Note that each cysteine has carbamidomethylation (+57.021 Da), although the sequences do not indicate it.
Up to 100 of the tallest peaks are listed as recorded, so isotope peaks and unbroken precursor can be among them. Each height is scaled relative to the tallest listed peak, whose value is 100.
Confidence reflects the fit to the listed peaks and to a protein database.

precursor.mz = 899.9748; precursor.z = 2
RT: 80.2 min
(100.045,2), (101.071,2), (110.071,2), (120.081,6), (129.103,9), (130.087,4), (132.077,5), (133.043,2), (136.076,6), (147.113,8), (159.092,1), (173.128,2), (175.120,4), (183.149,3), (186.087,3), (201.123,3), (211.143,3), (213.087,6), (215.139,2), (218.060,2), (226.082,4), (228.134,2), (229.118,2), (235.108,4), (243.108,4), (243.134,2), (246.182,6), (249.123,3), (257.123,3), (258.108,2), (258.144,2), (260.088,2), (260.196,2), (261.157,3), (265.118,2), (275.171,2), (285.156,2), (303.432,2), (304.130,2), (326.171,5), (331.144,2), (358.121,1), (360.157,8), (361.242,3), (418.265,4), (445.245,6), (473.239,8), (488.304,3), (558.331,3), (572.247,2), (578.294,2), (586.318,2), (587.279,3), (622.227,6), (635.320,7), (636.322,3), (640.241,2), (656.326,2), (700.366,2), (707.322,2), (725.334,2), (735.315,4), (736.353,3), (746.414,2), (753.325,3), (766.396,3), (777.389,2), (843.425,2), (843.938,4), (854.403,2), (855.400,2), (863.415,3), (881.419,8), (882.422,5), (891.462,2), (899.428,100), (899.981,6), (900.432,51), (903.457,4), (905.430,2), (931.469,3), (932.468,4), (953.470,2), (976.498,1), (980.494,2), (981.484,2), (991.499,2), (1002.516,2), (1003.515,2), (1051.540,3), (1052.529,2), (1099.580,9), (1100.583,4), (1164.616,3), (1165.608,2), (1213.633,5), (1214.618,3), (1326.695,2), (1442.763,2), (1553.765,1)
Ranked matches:
  LPDFINPVHYDLEVK [confident, 99%]
Mods: none
Chemical formula: C85H127N19O24
Matched intensity: 27%
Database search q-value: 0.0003
Observed mass: 1797.935 Da
Peak identities:
110.07	immonium H
120.08	immonium F
129.10	y1-H2O+
130.09	y1-NH3+
136.08	immonium Y
147.11	y1+
183.15	a2+
211.14	b2+
246.18	y2+
326.17	b3+
360.16	internal-PDF
445.25	a4+
473.24	b4+
488.30	y4+
558.33	a5+
586.32	b5+
587.28	internal-PDFIN
656.33	b11++
700.37	b6+
766.40	y6+
777.39	b13++
843.43	y14++
891.46	precursor-NH3++
903.46	y7+
1002.52	y8+
1003.52	y8+ iso1
1099.58	y9+
1100.58	y9+ iso1
1213.63	y10+
1326.70	y11+
1553.77	b13+

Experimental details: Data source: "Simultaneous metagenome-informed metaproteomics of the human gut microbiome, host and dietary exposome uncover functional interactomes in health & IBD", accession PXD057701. The study covers Homo sapiens and Mus musculus. For digestion, trypsin was used. Fragmentation technique: HCD.